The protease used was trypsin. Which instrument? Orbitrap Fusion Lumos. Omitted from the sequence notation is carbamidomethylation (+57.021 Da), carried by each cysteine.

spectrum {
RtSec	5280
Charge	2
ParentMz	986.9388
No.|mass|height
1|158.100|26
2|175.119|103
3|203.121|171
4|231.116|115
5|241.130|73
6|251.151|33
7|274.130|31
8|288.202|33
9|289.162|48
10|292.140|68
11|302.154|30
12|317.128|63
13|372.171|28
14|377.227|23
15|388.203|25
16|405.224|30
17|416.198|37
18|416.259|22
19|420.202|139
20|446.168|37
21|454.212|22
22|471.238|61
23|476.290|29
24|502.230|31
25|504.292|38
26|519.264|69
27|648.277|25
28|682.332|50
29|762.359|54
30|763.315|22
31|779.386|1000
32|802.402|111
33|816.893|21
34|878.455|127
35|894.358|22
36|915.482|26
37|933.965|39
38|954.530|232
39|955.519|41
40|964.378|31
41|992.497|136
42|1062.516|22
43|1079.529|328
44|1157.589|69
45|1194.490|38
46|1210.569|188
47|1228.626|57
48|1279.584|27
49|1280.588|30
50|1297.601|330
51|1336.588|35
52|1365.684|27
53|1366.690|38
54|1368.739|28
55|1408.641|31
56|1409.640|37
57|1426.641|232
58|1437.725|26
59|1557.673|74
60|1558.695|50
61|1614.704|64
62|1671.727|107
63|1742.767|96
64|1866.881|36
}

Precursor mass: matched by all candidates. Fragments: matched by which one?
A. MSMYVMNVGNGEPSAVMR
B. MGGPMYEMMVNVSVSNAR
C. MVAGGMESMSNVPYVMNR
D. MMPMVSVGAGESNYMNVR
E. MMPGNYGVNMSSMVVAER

MVAGGMESMSNVPYVMNR (C).

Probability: 0.99
Identified fragments:
* 175.119 = y1
* 203.121 = a2
* 231.116 = b2
* 289.162 = y2
* 302.154 = b3
* 317.128 = int AGGM
* 388.203 = a5
* 416.198 = b5
* 420.202 = y3
* 519.264 = y4
* 682.332 = y5
* 762.359 = y6-NH3
* 763.315 = b8
* 779.386 = y6
* 878.455 = y7
* 894.358 = b9
* 992.497 = y8
* 1079.529 = y9
* 1194.490 = b12
* 1210.569 = y10
* 1279.584 = y11-H2O
* 1280.588 = y11-H2O M+1
* 1297.601 = y11
* 1408.641 = y12-H2O
* 1409.640 = y12-H2O M+1
* 1426.641 = y12
* 1557.673 = y13
* 1614.704 = y14
* 1671.727 = y15
* 1742.767 = y16